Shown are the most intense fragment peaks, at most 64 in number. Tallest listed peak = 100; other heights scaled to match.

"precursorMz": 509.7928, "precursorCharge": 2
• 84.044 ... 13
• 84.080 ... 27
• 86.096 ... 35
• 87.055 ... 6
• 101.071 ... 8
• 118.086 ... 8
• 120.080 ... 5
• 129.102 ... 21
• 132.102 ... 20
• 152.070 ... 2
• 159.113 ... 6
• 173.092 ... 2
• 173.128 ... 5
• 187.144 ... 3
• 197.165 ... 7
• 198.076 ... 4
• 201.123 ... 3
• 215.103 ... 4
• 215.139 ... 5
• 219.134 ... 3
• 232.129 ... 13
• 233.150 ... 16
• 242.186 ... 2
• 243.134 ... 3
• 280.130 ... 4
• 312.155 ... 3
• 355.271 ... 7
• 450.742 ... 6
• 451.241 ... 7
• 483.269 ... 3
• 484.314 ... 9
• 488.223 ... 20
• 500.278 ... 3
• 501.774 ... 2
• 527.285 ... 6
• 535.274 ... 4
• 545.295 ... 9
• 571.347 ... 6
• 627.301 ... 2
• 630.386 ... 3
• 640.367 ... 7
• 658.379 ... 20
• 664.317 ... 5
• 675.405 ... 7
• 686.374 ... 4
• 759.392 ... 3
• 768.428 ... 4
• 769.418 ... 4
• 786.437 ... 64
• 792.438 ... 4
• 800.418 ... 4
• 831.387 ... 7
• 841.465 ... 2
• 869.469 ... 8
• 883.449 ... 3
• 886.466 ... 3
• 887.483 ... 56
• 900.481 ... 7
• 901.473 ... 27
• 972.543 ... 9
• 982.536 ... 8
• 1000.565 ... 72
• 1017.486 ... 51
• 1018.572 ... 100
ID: KILESSQTL
Assignment confidence: confident, 99%
PTMs: none
Molecular formula: C44H79N11O16
Error: +0.4 ppm
Share of listed intensity explained: 40%
Cleavages seen: 7 of 8
Taxon: Homo sapiens
Neutral mass: 1017.571 Da
Residues whose order the peaks leave open: K1-I2
Interpreted peaks: 84.044 = E-H2O immonium, 84.080 = K-NH3 immonium, 86.096 = L/I immonium, 101.071 = Q immonium, 132.102 = y1, 215.139 = y2-H2O, 233.150 = y2, 242.186 = b2, 355.271 = b3, 484.314 = b4, 535.274 = y5, 571.347 = b5, 630.386 = a6, 640.367 = b6-H2O, 658.379 = b6, 664.317 = y6, 759.392 = y7-H2O, 768.428 = b7-H2O, 786.437 = b7, 869.469 = b8-H2O, 887.483 = b8

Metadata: Taxonomy: Homo sapiens. Experimental condition: run type: fraction series; strain: SK-N-MC expressing HLA-A*02:01; material: cells; health: Ewing sarcoma; treatment: untreated; extract: HLA class I peptides (bb7.2 immunoprecipitation); fraction: 5. Protease treatment was omitted before the peptides were measured. Instrument: Orbitrap Fusion.